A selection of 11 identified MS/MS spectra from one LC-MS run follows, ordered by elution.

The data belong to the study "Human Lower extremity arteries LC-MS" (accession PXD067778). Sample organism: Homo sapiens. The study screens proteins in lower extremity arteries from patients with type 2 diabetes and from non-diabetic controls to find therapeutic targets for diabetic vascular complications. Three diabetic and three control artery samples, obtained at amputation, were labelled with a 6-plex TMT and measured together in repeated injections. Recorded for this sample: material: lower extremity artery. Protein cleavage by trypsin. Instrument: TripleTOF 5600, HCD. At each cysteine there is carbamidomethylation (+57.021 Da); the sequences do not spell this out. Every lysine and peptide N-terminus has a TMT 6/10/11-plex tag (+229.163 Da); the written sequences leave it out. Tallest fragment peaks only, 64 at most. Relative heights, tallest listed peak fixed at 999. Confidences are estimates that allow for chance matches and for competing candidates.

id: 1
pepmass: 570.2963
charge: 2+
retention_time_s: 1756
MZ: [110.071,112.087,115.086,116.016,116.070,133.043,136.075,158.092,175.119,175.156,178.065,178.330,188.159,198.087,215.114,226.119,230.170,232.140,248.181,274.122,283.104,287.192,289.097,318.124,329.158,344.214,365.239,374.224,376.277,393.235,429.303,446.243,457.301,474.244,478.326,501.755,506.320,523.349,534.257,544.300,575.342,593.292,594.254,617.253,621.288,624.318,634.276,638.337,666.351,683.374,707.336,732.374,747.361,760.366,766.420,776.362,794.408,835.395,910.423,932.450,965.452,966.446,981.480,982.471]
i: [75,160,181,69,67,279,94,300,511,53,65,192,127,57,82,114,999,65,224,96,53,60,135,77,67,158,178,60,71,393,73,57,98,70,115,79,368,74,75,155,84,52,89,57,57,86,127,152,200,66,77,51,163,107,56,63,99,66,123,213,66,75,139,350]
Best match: YLCQNGR - very high
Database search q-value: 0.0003
Source protein: Fibrillin-1 (FBN1, P35555)
Protein positions: 458-464
Residues the ladder does not order: none
Assigned peaks:
* 112.087 = immonium R-NH3
* 133.043 = immonium C(cam)
* 136.075 = immonium Y
* 158.092 = y1-NH3
* 175.119 = y1
* 215.114 = y2-NH3
* 230.170 = whole tag
* 232.140 = y2
* 329.158 = y3-NH3
* 365.239 = a1
* 393.235 = b1
* 474.244 = y4
* 478.326 = a2
* 506.320 = b2
* 617.253 = y5-NH3
* 634.276 = y5
* 666.351 = b3
* 747.361 = y6
* 766.420 = a4
* 794.408 = b4

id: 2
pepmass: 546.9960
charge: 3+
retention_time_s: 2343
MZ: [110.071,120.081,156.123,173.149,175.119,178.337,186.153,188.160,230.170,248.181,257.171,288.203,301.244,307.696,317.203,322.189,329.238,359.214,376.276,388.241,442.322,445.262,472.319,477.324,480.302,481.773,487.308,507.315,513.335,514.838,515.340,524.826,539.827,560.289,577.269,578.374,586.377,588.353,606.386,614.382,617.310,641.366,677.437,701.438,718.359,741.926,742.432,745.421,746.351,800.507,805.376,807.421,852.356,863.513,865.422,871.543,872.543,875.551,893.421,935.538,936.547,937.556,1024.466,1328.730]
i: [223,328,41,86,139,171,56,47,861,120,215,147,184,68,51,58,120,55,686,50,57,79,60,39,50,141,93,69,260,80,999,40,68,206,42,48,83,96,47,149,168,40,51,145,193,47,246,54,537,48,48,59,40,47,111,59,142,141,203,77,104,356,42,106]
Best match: EMKDVTTK - high
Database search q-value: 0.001
Source protein: Titin (TTN, Q8WZ42)
Protein positions: 31465-31472
Residues the ladder does not order: M2-D4
Assigned peaks:
* 230.170 = whole tag
* 359.214 = b1
* 376.276 = y1
* 477.324 = y2
* 481.773 = b4^2+
* 578.374 = y3
* 677.437 = y4

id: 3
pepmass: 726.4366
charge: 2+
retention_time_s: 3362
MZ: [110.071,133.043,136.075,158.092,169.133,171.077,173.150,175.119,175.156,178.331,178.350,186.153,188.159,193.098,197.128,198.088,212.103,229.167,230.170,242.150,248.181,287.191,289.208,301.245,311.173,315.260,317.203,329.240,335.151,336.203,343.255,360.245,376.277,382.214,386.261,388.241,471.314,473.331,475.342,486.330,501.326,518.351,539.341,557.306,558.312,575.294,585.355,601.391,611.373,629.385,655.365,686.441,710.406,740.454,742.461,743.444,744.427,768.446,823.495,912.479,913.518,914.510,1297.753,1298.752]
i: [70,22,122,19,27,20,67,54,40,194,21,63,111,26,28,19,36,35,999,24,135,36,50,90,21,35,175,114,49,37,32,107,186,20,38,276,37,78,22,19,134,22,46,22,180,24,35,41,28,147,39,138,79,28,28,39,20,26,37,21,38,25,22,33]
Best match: SAIQLGNYK - very high
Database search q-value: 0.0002
Source protein: Decorin (DCN, P07585)
Protein positions: 351-359
Residues the ladder does not order: G6-N7
Assigned peaks:
* 136.075 = immonium Y
* 230.170 = whole tag
* 289.208 = a1
* 317.203 = b1
* 360.245 = a2
* 376.277 = y1
* 388.241 = b2
* 473.331 = a3
* 501.326 = b3
* 539.341 = y2
* 601.391 = a4
* 611.373 = b4-H2O
* 629.385 = b4
* 710.406 = y4
* 823.495 = y5

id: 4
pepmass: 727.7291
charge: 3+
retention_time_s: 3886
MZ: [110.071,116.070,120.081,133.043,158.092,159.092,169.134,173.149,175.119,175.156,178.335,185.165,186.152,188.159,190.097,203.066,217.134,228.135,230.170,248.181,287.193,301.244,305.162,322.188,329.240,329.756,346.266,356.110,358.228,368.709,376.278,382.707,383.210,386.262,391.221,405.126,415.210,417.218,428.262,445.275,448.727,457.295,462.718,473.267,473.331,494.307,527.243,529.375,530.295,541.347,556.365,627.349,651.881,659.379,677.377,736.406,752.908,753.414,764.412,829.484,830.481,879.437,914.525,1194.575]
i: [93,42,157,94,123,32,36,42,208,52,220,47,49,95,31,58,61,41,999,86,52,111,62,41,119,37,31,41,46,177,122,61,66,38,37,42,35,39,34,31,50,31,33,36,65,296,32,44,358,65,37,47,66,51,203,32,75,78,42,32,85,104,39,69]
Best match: VKWDISDSDVQQFR - high
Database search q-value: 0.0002
Source protein: Collagen alpha-1(XIV) chain (COL14A1, Q05707)
Protein positions: 753-766
Residues the ladder does not order: K2-D4, I5-D7, S8-D9, V10-Q12
Assigned peaks:
* 120.081 = immonium F
* 158.092 = y1-NH3
* 159.092 = immonium W
* 175.119 = y1
* 230.170 = whole tag
* 301.244 = a1
* 305.162 = y2-NH3
* 322.188 = y2
* 329.240 = b1
* 405.126 = internal SDSD
* 494.307 = b4^2+
* 651.881 = b7^2+
* 677.377 = y5
* 752.908 = b9^2+
* 753.414 = b9^2+ isotope
* 879.437 = y7
* 1194.575 = y10

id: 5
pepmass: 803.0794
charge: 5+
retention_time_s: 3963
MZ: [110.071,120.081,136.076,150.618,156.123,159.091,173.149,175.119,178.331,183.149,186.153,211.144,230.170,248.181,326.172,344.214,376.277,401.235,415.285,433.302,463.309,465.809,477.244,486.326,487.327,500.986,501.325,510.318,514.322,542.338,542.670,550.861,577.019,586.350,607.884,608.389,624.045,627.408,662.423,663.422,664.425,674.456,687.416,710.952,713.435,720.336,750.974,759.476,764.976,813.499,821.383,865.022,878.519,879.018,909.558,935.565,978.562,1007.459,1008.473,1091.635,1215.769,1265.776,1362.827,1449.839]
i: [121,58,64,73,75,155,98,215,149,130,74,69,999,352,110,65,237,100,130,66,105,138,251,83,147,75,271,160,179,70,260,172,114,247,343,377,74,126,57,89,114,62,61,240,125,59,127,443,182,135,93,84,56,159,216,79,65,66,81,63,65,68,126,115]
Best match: SKPSKPSEPMLALDPIDPPGKPVPLNITR - high
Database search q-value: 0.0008
Source protein: Titin (TTN, Q8WZ42)
Protein positions: 22269-22297
Residues the ladder does not order: S1-E8, A12-D17, G20-K21, P22-V23, P24-T28
Assigned peaks:
* 175.119 = y1
* 230.170 = whole tag
* 326.172 = internal LDP
* 510.318 = b8^3+
* 542.670 = b9^3+
* 586.350 = b10^3+
* 624.045 = b11^3+
* 662.423 = y10^2+
* 710.952 = y11^2+
* 713.435 = y6
* 759.476 = y12^2+
* 764.976 = b8^2+
* 813.499 = b9^2+
* 865.022 = y14-NH3^2+
* 879.018 = b10^2+
* 909.558 = y8
* 935.565 = b11^2+

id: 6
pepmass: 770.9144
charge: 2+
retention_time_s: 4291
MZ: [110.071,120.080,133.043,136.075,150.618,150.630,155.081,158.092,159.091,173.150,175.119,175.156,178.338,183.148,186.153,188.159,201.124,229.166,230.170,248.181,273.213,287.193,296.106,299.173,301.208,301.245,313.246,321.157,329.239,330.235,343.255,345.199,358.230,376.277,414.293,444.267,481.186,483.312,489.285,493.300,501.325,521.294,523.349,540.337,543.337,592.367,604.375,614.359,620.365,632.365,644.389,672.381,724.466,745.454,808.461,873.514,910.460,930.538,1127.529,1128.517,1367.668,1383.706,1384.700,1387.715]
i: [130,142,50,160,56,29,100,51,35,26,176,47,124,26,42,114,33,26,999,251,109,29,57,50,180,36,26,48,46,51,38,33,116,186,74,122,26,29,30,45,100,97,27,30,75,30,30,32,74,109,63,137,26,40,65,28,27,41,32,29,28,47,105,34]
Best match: AISMLQGLCYR - very high
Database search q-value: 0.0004
Source protein: Latent-transforming growth factor beta-binding protein 2 (LTBP2, Q14767)
Protein positions: 666-676
Residues the ladder does not order: L8-Y10
Assigned peaks:
* 133.043 = immonium C(cam)
* 136.075 = immonium Y
* 158.092 = y1-NH3
* 175.119 = y1
* 230.170 = whole tag
* 273.213 = a1
* 299.173 = internal LQG
* 301.208 = b1
* 321.157 = y2-NH3
* 414.293 = b2
* 481.186 = y3-NH3
* 483.312 = b3-H2O
* 501.325 = b3
* 604.375 = a4
* 614.359 = b4-H2O
* 632.365 = b4
* 745.454 = b5
* 873.514 = b6
* 930.538 = b7
* 1127.529 = y9

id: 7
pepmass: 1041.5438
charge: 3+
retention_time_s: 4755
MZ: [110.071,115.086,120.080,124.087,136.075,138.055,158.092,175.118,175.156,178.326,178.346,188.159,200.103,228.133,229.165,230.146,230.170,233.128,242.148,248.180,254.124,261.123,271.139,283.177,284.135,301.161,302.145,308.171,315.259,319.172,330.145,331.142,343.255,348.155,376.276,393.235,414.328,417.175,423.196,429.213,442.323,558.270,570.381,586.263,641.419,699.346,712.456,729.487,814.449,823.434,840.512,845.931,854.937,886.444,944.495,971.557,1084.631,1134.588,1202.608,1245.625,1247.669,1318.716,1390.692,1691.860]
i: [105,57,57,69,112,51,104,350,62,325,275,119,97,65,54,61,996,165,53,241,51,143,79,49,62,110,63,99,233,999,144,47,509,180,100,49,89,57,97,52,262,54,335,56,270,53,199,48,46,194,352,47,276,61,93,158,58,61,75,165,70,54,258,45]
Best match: LVQAAQMLQSDPYSVPARDYLIDGSR - high
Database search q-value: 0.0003
Source protein: Vinculin (VCL, P18206)
Protein positions: 88-113
Residues the ladder does not order: Q9-D11, P12-D19, Y20-D23, G24-S25
Assigned peaks:
* 136.075 = immonium Y
* 158.092 = y1-NH3
* 175.118 = y1
* 200.103 = internal QA
* 228.133 = internal VQ
* 230.170 = whole tag
* 233.128 = internal PY-CO
* 242.148 = internal LQ
* 261.123 = internal PY
* 271.139 = internal QAA
* 301.161 = y3-H2O
* 302.145 = y3-NH3
* 315.259 = a1
* 319.172 = y3
* 330.145 = internal PYS-H2O
* 331.142 = internal AQM
* 343.255 = b1
* 348.155 = internal PYS
* 414.328 = a2
* 417.175 = y4-NH3
* 442.323 = b2
* 570.381 = b3
* 641.419 = b4
* 712.456 = b5
* 823.434 = y7
* 840.512 = b6
* 845.931 = y15-H2O^2+
* 854.937 = y15^2+
* 971.557 = b7
* 1084.631 = b8
* 1245.625 = y11-NH3
* 1390.692 = y25^2+

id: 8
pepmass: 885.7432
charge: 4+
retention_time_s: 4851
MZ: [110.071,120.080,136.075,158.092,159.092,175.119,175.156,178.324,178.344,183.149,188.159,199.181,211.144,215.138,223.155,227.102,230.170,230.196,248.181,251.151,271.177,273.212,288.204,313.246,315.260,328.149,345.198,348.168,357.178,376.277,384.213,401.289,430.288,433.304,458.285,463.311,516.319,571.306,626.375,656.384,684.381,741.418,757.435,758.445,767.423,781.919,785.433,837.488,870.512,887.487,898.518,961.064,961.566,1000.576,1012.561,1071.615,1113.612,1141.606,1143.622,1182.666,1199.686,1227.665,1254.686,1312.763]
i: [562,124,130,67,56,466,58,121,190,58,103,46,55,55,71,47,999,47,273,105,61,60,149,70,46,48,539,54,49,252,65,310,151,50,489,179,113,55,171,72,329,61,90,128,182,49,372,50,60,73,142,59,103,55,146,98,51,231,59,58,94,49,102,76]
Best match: DLPETLNELHLDHNKIQAIELEDLLR - very high
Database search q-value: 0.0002
Source protein: Biglycan (BGN, P21810)
Protein positions: 226-251
Residues the ladder does not order: P3-E4, H10-D12, H13-K15, L21-E22
Assigned peaks:
* 110.071 = immonium H
* 158.092 = y1-NH3
* 175.119 = y1
* 183.149 = internal LP-CO
* 211.144 = internal LP
* 215.138 = internal TL
* 223.155 = internal LH-CO
* 227.102 = internal PE
* 230.170 = whole tag
* 251.151 = internal LH
* 271.177 = y2-NH3
* 288.204 = y2
* 345.198 = b1
* 357.178 = internal LNE
* 401.289 = y3
* 430.288 = a2
* 458.285 = b2
* 516.319 = y4
* 656.384 = a4
* 684.381 = b4
* 741.418 = y6-NH3
* 757.435 = a5
* 758.445 = y6
* 767.423 = b5-H2O
* 785.433 = b5
* 887.487 = y7
* 898.518 = b6
* 961.064 = y14^2+
* 961.566 = y14^2+ isotope
* 1000.576 = y8
* 1012.561 = b7
* 1071.615 = y9
* 1113.612 = a8
* 1141.606 = b8
* 1199.686 = y10
* 1254.686 = b9
* 1312.763 = y11

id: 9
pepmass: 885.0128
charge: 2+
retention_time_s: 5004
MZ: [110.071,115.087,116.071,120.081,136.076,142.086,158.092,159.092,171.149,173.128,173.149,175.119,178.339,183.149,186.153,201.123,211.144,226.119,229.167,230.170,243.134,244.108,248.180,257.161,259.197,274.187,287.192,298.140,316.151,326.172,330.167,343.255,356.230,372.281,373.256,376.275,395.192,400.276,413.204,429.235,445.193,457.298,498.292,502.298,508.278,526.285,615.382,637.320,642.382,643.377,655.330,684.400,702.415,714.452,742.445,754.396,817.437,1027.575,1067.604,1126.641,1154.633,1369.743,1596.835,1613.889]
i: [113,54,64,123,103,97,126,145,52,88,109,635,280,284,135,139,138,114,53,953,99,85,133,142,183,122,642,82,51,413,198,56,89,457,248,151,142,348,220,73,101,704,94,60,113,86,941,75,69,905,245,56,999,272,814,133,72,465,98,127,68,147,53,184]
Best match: GIGWVPIDSLEVVR - very high
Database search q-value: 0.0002
Source protein: Nebulin (NEB, P20929)
Protein positions: 3636-3649
Residues the ladder does not order: P6-I7
Assigned peaks:
* 158.092 = y1-NH3
* 159.092 = immonium W
* 173.128 = internal SL-CO
* 175.119 = y1
* 183.149 = internal PI-CO
* 201.123 = internal SL
* 211.144 = internal PI
* 230.170 = whole tag
* 243.134 = internal LE
* 244.108 = internal GW
* 257.161 = y2-NH3
* 259.197 = a1
* 274.187 = y2
* 287.192 = b1
* 298.140 = internal IDS-H2O
* 316.151 = internal IDS
* 326.172 = internal PID
* 330.167 = internal SLE
* 356.230 = y3-NH3
* 372.281 = a2
* 373.256 = y3
* 400.276 = b2
* 413.204 = internal PIDS
* 429.235 = internal IDSL
* 445.193 = internal DSLE
* 457.298 = b3
* 502.298 = y4
* 526.285 = internal PIDSL
* 615.382 = y5
* 643.377 = b4
* 655.330 = internal PIDSLE
* 684.400 = y6-H2O
* 702.415 = y6
* 714.452 = a5
* 742.445 = b5
* 817.437 = y7
* 1027.575 = y9
* 1067.604 = b8
* 1126.641 = y10
* 1154.633 = b9
* 1369.743 = y12

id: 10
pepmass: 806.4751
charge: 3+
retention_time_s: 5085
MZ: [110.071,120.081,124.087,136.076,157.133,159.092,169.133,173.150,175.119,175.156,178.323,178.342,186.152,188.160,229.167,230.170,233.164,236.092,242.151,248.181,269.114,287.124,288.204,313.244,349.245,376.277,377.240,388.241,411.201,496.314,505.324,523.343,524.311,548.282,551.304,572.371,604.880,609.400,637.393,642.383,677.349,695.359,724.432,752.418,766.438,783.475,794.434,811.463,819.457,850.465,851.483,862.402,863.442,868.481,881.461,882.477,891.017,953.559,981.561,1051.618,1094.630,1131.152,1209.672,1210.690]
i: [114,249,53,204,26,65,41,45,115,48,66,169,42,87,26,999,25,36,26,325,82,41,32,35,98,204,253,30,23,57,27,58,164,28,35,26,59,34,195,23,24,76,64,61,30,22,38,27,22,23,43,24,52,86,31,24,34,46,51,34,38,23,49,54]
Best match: FFLSSGLIDKVDNFK - very high
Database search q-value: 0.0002
Source protein: Transmembrane protein 43 (TMEM43, Q9BTV4)
Protein positions: 190-204
Residues the ladder does not order: none
Assigned peaks:
* 120.081 = immonium F
* 230.170 = whole tag
* 349.245 = a1
* 376.277 = y1
* 377.240 = b1
* 496.314 = a2
* 523.343 = y2
* 524.311 = b2
* 604.880 = y6^2+
* 609.400 = a3
* 637.393 = b3
* 724.432 = b4
* 752.418 = y4
* 811.463 = b5
* 850.465 = b6-H2O
* 851.483 = y5
* 868.481 = b6
* 891.017 = b12^2+
* 981.561 = b7
* 1094.630 = b8
* 1209.672 = b9

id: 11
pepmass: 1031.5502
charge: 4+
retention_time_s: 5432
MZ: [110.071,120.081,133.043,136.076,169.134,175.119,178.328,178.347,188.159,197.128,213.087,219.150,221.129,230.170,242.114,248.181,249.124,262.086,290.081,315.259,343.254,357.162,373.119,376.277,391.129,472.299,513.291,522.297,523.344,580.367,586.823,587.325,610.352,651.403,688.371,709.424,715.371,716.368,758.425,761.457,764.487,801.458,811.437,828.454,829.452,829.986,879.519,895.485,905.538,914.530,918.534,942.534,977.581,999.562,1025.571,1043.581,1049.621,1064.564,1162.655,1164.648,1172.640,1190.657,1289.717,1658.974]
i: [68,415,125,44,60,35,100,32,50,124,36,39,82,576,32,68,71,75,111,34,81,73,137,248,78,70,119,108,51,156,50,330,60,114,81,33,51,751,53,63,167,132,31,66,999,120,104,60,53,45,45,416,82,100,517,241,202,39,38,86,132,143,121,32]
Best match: IEDELITFVCETASATCPVVHKDGIDLAGFK - very high
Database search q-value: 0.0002
Source protein: Collagen alpha-1(XIV) chain (COL14A1, Q05707)
Protein positions: 1201-1231
Residues the ladder does not order: C10-C17, P18-V20, G24-I25
Assigned peaks:
* 110.071 = immonium H
* 120.081 = immonium F
* 133.043 = immonium C(cam)
* 169.134 = internal PV-CO
* 197.128 = internal PV
* 221.129 = internal TF-CO
* 230.170 = whole tag
* 249.124 = internal TF
* 262.086 = internal TC
* 290.081 = internal CE
* 315.259 = a1
* 343.254 = b1
* 357.162 = internal CPV
* 373.119 = internal CET-H2O
* 376.277 = y1
* 391.129 = internal CET
* 472.299 = b2
* 523.344 = y2
* 580.367 = y3
* 587.325 = b3
* 610.352 = internal HKD
* 651.403 = y4
* 688.371 = a4
* 709.424 = internal VHKD
* 716.368 = b4
* 761.457 = y10^2+
* 764.487 = y5
* 801.458 = a5
* 811.437 = b5-H2O
* 829.452 = b5
* 829.986 = y11^2+
* 879.519 = y6
* 905.538 = internal PVVHKD
* 942.534 = b6
* 977.581 = y14^2+
* 1025.571 = b7-H2O
* 1043.581 = b7
* 1049.621 = y8
* 1162.655 = a8
* 1164.648 = y9
* 1172.640 = b8-H2O
* 1190.657 = b8
* 1289.717 = b9
* 1658.974 = y11